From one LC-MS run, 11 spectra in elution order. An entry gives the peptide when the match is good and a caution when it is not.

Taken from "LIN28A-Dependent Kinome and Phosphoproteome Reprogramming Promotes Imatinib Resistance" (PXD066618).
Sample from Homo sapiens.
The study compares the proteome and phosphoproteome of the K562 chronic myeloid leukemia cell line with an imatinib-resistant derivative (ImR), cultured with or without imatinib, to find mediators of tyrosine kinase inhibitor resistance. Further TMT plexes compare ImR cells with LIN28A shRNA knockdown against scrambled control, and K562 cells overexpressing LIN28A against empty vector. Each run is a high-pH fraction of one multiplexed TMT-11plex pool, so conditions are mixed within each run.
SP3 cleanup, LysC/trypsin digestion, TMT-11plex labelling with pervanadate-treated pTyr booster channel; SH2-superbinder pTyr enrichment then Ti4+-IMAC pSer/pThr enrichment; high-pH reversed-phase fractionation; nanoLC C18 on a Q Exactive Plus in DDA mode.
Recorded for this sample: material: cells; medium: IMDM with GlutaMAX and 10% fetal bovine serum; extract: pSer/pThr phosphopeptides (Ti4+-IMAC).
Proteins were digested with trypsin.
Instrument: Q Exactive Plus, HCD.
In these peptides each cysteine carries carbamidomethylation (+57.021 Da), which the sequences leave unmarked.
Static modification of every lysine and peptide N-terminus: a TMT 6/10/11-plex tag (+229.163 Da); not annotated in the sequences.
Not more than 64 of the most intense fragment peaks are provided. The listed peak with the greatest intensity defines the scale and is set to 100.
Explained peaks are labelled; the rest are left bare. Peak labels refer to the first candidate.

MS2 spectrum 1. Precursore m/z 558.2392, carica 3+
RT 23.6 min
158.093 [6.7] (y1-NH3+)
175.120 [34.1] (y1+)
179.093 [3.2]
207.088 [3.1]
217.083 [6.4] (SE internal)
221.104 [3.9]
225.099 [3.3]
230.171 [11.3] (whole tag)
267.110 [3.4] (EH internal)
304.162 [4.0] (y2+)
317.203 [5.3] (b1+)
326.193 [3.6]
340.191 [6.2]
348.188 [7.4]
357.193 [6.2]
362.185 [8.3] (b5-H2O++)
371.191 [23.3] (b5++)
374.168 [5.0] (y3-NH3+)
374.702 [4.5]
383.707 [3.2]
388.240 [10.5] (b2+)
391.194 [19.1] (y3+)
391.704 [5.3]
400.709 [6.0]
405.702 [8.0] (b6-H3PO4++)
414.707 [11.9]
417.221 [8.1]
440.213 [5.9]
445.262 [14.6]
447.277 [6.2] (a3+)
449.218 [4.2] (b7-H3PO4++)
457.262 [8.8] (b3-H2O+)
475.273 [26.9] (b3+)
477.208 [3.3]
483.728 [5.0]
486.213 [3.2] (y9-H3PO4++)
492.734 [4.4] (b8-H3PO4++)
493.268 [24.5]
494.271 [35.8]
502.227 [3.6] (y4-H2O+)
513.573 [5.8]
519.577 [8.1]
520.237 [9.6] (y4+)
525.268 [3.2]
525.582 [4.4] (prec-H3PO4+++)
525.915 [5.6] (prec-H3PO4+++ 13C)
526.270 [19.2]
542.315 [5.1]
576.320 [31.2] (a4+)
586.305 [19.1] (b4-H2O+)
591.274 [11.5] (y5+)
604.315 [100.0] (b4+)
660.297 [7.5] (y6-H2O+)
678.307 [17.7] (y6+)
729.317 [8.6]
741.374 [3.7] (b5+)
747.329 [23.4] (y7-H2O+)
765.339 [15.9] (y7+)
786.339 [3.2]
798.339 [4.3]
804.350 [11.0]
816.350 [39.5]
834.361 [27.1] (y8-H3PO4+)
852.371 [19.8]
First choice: SASEHS(+79.97)SSAESER (probable)
Precursor mass error: +1.0 ppm; Cleavages seen: 12 of 12; Precursor neutral mass: 1671.696 Da

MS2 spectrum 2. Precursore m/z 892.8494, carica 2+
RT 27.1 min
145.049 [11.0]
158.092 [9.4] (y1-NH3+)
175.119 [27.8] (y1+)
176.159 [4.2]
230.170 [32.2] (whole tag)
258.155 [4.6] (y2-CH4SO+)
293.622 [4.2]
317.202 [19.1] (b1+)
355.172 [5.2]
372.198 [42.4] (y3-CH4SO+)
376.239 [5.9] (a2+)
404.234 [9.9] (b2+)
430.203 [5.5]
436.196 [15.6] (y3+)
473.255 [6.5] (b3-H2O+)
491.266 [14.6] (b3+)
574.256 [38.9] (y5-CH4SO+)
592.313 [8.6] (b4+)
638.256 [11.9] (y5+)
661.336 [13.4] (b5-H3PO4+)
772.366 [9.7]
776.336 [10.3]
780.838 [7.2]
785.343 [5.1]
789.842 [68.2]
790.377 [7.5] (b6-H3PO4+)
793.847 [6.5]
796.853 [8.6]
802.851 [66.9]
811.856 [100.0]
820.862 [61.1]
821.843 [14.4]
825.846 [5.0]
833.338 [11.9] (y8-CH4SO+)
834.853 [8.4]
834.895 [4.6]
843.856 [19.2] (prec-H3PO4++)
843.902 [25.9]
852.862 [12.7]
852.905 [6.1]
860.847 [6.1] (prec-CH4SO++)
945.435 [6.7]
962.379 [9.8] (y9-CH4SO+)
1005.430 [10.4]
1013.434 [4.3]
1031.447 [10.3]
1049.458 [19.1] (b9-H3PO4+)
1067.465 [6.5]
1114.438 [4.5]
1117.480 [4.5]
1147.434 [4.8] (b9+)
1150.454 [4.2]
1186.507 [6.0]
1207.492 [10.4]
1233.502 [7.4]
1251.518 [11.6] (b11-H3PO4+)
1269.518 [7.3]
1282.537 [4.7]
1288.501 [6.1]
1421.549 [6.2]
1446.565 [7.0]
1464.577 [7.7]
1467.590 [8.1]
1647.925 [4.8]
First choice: SSSTS(+79.97)ESGDSDNM(+15.99)R (possible); else SSSTSES(+79.97)GDSDNM(+15.99)R (unlikely)
Precursor neutral mass: 1783.684 Da

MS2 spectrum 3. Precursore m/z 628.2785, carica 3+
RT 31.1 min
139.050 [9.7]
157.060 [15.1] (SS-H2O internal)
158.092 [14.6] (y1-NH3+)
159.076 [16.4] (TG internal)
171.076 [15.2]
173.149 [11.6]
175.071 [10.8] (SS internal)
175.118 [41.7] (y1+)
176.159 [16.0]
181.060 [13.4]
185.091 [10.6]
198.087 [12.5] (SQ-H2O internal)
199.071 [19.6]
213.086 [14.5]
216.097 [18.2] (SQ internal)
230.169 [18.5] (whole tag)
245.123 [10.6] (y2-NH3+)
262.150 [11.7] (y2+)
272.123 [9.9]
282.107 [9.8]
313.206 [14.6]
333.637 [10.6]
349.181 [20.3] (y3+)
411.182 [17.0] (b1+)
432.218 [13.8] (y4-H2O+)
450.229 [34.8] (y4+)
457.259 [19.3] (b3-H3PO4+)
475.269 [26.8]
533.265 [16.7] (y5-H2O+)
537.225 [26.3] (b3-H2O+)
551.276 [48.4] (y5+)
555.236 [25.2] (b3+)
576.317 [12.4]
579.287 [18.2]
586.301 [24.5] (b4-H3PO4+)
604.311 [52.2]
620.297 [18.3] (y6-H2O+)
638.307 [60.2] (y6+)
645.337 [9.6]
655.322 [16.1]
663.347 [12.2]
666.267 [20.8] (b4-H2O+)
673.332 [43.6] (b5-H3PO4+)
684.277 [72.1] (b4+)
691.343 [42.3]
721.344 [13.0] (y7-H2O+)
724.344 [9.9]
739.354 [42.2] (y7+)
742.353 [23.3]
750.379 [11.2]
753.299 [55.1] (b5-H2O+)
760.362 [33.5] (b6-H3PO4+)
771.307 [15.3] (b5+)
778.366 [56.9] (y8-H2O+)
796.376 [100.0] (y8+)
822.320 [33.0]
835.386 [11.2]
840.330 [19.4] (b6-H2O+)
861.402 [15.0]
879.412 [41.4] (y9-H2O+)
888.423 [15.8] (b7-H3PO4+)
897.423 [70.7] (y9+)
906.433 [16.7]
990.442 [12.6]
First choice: T(+79.97)GSESSQTGTSTTSSR (confident)
Precursor mass error: -1.0 ppm; Cleavages seen: 13 of 15; Precursor neutral mass: 1881.814 Da

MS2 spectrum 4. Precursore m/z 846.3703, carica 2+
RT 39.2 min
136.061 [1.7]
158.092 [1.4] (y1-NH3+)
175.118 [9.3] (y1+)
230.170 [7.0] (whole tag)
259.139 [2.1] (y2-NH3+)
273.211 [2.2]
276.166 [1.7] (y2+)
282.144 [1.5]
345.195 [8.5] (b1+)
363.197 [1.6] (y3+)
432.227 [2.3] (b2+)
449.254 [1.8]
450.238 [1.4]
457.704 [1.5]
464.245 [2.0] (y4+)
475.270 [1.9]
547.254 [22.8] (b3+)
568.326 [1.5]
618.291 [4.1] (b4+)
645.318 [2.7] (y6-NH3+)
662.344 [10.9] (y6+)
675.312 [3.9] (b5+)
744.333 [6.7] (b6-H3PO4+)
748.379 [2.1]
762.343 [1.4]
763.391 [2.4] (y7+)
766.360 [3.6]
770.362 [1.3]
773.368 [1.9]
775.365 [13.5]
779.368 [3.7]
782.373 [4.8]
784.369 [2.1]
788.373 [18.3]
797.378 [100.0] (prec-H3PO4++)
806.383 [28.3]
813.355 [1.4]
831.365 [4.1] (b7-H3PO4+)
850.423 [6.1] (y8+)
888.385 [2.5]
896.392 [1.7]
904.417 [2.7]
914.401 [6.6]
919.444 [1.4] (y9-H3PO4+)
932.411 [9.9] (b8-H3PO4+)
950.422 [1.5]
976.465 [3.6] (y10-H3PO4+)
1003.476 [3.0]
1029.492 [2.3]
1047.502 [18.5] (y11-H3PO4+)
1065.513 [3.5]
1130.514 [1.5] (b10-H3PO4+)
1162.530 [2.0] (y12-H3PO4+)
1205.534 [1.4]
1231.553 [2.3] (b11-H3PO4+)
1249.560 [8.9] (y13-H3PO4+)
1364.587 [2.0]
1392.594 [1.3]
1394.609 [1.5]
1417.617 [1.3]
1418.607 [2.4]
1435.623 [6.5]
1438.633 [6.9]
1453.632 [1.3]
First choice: DSDAGS(+79.97)STPTTSTR (probable); else DSDAGSS(+79.97)TPTTSTR (unlikely)
Precursor mass error: +0.6 ppm; Cleavages seen: 12 of 13; Precursor neutral mass: 1690.726 Da

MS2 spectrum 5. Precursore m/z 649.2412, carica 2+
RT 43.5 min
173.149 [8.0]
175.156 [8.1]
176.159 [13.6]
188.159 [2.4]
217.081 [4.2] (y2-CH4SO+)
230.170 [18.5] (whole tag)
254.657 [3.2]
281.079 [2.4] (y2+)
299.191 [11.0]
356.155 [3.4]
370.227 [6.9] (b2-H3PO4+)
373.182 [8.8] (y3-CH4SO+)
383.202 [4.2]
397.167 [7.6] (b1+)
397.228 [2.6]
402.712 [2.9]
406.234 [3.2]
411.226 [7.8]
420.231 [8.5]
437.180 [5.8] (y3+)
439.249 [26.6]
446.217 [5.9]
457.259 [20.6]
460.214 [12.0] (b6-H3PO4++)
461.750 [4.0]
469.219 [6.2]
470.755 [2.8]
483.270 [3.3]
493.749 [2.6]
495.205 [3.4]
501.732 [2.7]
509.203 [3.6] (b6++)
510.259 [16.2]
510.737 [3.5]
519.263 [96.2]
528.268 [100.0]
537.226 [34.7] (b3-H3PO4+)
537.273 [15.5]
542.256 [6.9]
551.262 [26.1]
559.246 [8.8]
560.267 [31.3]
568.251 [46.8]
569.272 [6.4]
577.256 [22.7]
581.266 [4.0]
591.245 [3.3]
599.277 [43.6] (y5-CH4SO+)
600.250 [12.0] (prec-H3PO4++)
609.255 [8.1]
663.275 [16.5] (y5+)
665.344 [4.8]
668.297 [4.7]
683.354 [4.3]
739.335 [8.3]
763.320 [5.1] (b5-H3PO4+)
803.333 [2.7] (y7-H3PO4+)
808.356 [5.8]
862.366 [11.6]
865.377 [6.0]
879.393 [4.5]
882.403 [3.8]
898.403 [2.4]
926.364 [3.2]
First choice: S(+79.97)AS(+79.97)PERM(+15.99)D (probable)
Precursor mass error: +1.3 ppm; Cleavages seen: 4 of 7; Precursor neutral mass: 1296.468 Da

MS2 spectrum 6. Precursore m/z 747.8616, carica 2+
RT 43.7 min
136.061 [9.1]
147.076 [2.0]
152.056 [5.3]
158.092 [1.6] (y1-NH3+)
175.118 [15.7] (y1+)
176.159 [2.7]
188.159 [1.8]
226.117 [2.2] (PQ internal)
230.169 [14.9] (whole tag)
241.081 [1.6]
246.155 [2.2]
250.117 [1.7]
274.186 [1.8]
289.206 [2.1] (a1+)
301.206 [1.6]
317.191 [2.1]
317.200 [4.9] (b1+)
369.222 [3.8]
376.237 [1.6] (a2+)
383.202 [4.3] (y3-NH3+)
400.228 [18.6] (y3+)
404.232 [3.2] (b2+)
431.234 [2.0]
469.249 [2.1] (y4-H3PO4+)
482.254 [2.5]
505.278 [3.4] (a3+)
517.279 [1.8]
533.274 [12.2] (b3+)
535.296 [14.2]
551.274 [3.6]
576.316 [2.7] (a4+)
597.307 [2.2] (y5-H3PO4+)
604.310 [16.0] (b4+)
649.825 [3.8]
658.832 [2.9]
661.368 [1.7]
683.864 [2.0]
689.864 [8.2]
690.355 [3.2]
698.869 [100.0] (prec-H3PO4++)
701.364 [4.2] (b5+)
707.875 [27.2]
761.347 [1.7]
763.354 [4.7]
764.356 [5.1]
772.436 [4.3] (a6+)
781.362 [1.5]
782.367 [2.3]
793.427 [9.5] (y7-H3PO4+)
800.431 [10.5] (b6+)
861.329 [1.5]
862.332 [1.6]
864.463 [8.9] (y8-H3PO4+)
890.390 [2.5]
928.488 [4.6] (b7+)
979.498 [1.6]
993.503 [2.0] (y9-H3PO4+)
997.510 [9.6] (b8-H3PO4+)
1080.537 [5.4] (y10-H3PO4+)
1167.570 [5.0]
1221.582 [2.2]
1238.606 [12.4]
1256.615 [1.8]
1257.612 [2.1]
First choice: SSEAPVQS(+79.97)PQR (confident)
Precursor mass error: +0.5 ppm; Cleavages seen: 9 of 10; Precursor neutral mass: 1493.709 Da

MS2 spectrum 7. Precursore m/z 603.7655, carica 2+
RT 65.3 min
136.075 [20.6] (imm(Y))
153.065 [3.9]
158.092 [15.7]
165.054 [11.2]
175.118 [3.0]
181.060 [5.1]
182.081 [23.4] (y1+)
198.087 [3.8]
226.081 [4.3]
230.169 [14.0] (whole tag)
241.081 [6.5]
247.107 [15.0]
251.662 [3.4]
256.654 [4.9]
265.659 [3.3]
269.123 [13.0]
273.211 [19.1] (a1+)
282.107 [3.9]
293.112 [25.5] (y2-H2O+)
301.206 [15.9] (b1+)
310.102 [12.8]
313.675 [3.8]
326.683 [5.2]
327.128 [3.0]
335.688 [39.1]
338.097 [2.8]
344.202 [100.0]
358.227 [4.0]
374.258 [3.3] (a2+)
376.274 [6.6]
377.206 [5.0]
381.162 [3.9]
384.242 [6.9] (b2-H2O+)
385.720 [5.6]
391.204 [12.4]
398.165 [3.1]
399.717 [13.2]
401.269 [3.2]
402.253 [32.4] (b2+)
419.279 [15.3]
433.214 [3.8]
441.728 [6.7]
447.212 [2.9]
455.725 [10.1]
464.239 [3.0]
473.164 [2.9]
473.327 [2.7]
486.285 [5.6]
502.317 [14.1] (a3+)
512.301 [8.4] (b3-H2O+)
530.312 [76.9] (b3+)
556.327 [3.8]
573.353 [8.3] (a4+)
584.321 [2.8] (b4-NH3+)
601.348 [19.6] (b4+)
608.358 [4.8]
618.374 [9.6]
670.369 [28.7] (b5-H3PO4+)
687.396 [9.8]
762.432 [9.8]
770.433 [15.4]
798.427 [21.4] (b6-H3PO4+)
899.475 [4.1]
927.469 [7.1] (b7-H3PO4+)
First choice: ATQAS(+79.97)QEY (probable)
Precursor mass error: -0.3 ppm; Cleavages seen: 5 of 7; Precursor neutral mass: 1205.516 Da

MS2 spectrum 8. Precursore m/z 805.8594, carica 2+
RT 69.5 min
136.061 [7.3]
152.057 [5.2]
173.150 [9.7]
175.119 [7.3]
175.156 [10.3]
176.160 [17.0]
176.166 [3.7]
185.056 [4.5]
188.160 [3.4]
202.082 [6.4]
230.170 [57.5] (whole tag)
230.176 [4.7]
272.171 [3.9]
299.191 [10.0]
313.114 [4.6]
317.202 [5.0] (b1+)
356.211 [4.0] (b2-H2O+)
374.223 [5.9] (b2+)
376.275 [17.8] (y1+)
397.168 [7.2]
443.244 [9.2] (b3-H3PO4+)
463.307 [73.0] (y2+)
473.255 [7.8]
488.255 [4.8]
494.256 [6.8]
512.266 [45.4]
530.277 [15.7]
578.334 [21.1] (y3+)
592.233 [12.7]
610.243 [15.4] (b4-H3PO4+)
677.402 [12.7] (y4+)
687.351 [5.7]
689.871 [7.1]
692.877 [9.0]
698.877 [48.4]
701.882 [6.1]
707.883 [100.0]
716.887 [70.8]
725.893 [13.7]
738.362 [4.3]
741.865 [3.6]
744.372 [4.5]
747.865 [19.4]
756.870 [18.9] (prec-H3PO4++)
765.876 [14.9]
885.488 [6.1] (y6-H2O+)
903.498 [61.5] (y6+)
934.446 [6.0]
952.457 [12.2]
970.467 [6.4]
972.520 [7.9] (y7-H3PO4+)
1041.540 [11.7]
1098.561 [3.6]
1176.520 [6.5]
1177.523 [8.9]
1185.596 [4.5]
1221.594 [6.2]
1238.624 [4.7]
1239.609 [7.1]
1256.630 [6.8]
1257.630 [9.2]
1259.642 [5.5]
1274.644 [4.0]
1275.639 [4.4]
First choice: SGS(+79.97)S(+79.97)PEVDSK (probable); else S(+79.97)GSS(+79.97)PEVDSK (unlikely)
Precursor mass error: -0.1 ppm; Cleavages seen: 7 of 9; Precursor neutral mass: 1609.704 Da

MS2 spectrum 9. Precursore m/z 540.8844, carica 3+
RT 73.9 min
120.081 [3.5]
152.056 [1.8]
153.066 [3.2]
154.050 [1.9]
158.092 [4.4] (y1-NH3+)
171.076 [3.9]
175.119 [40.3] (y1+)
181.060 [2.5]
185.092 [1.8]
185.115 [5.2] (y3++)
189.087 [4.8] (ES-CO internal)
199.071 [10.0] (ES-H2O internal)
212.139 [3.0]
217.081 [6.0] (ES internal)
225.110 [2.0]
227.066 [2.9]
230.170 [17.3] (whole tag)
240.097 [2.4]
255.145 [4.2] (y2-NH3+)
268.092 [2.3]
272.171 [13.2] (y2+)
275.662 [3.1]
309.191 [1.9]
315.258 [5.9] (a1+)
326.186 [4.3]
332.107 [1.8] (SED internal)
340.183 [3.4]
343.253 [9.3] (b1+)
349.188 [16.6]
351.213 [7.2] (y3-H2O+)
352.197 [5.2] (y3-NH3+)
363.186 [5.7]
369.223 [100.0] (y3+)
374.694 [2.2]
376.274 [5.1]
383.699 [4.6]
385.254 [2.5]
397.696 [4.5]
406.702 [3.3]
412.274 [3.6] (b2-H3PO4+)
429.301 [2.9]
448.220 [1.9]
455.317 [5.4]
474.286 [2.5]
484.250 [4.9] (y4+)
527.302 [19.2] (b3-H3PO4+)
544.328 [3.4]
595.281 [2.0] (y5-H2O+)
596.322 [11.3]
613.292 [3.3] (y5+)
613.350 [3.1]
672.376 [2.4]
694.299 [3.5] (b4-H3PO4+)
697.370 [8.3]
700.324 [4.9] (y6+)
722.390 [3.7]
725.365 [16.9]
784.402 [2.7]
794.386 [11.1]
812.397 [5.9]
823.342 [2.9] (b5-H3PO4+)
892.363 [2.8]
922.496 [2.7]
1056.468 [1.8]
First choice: IS(+79.97)DS(+79.97)ESEDPPR (confident)
Precursor mass error: -0.4 ppm; Cleavages seen: 7 of 10; Precursor neutral mass: 1619.631 Da

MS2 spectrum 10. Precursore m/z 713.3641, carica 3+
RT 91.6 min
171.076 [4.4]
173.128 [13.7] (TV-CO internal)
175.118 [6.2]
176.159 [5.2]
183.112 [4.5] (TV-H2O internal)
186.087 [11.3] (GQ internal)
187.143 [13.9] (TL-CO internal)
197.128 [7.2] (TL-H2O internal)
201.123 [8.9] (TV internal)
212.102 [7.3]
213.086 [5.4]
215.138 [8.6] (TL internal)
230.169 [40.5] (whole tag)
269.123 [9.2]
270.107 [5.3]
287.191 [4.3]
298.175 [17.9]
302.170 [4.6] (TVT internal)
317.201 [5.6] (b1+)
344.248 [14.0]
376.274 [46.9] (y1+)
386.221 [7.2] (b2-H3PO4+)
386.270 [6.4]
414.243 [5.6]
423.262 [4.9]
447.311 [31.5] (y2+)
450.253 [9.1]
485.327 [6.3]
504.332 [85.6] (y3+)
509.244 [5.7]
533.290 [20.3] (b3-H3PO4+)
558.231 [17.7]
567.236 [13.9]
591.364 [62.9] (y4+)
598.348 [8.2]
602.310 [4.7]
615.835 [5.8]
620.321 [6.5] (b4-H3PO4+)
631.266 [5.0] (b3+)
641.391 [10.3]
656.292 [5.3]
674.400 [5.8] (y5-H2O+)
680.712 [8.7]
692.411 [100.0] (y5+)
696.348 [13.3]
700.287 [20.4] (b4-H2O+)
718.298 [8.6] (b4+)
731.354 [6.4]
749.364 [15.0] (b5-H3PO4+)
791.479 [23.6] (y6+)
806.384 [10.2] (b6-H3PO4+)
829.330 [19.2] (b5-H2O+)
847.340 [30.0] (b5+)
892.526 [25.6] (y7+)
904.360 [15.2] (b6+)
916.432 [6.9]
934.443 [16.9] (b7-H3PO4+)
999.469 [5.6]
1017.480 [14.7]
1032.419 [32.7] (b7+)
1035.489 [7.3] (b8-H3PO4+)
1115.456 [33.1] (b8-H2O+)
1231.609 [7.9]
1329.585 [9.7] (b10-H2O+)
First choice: SS(+79.97)FSEGQTLTVTSGAK (confident)
Precursor mass error: -0.2 ppm; Cleavages seen: 13 of 15; Precursor neutral mass: 2137.070 Da

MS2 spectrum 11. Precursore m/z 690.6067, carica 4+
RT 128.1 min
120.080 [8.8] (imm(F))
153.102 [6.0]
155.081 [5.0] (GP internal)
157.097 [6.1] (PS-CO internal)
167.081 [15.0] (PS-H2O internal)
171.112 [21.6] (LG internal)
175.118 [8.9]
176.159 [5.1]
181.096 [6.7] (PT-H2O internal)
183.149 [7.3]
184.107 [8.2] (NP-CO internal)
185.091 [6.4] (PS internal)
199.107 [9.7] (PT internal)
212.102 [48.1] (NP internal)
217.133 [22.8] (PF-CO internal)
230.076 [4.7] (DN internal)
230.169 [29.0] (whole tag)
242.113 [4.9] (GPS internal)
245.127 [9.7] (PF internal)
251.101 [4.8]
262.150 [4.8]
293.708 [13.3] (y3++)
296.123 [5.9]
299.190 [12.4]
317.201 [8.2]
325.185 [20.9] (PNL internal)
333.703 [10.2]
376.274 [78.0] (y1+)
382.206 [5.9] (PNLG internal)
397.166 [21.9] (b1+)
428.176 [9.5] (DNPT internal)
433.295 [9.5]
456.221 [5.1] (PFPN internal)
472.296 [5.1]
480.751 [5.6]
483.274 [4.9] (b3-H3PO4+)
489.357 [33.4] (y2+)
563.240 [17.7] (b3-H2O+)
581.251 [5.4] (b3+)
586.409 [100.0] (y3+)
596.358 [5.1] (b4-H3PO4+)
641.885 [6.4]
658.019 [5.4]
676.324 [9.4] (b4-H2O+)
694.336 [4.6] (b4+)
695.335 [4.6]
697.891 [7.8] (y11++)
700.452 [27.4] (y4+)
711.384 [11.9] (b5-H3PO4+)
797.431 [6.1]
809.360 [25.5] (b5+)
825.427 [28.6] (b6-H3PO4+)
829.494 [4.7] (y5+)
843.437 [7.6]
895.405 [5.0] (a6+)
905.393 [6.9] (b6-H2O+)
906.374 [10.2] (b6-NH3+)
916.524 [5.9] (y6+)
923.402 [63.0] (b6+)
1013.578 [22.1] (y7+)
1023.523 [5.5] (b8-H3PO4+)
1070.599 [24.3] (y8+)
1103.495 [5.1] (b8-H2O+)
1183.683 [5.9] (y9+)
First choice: S(+79.97)PSLDNPTPFPNLGPSENPLK (confident)
Precursor mass error: -0.3 ppm; Cleavages seen: 15 of 20; Precursor neutral mass: 2758.398 Da